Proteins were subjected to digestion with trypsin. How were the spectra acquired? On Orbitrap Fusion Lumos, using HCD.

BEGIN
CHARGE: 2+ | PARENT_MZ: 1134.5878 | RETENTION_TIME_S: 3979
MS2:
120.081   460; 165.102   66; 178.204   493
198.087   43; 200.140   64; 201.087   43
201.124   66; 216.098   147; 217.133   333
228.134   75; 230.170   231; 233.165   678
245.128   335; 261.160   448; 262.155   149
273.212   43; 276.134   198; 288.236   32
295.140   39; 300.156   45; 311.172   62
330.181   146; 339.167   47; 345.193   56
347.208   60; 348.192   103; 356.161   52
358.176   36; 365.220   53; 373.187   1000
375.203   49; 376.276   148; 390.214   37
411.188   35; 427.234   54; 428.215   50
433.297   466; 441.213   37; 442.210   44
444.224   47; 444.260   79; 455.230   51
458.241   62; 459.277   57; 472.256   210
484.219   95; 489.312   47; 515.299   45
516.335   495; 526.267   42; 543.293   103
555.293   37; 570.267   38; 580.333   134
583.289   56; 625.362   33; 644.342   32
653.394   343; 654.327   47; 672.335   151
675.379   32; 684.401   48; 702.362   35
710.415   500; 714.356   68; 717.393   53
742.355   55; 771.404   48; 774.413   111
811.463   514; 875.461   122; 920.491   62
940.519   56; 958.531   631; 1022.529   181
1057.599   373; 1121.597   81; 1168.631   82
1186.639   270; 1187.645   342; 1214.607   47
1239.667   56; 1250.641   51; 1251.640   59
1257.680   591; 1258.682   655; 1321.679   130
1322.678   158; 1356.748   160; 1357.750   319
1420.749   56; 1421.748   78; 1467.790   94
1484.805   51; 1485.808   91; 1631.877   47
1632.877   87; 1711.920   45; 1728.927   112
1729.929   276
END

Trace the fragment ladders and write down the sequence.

From precursor m/z 1134.5878 and charge 2+, the neutral mass comes to 2267.161 Da.

Series: y; read from: C-terminus; start: water plus a proton (19.018):
y1 376.276: +357.258 = K(+229.16)
y2 433.297: +57.021 = G
y3 580.333: +147.036 = M(+15.99)
y4 717.393: +137.060 = H
y5 774.413: +57.020 = G
y6 875.461: +101.048 = T
y7 1022.529: +147.068 = F
y8 1121.597: +99.068 = V
y9 1250.641: +129.044 = E
y10 1321.679: +71.038 = A
y11 1420.749: +99.070 = V
Subtract the last y ion from the whole peptide (MH+): 847.42 = a gap that this step does not resolve

b series read N-terminus first; origin at a proton (1.007):
b2 261.160: +260.153 = a mass that would fit F + L/I
b3 348.192: +87.032 = S

The complement of y 1420.749 lies 500.23 from b 348.192: a gap that this step does not resolve

These steps get as far as (260.153 Da)S(500.23 Da)VAEVFTGHM(ox)GK(tmt), leaving the gaps open.

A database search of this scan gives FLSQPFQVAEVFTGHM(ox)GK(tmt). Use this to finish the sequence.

260.153 = FL (calculated 260.152)
500.23 = QPFQ (calculated 500.238)
The whole peptide comes to 2267.161 Da, against 2267.161 measured.

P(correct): 99%
Labelled peaks:
immonium F	120.081
whole tag	230.170
a2	233.165
b2	261.160
internal VAE	300.156
b3-H2O	330.181
b3	348.192
internal QPF	373.187
internal FQV	375.203
y1	376.276
internal QVAE	428.215
y2	433.297
b4-H2O	458.241
internal PFQV	472.256
y3-CH4SO	516.335
internal PFQVA	543.293
b5-H2O	555.293
y3	580.333
y4-CH4SO	653.394
internal PFQVAE	672.335
b6-H2O	702.362
y5-CH4SO	710.415
y4	717.393
y5	774.413
y6-CH4SO	811.463
y6	875.461
y7-CH4SO	958.531
y7	1022.529
y8-CH4SO	1057.599
y8	1121.597
y9-CH4SO	1186.639
y9-CH4SO 13C	1187.645
y9	1250.641
y9 13C	1251.640
y10-CH4SO	1257.680
y10-CH4SO 13C	1258.682
y10	1321.679
y10 13C	1322.678
y11-CH4SO	1356.748
y11	1420.749
y11 13C	1421.748
y12-CH4SO	1484.805
y12-CH4SO 13C	1485.808
y13-CH4SO	1631.877
y13-CH4SO 13C	1632.877
y14-CH4SO	1728.927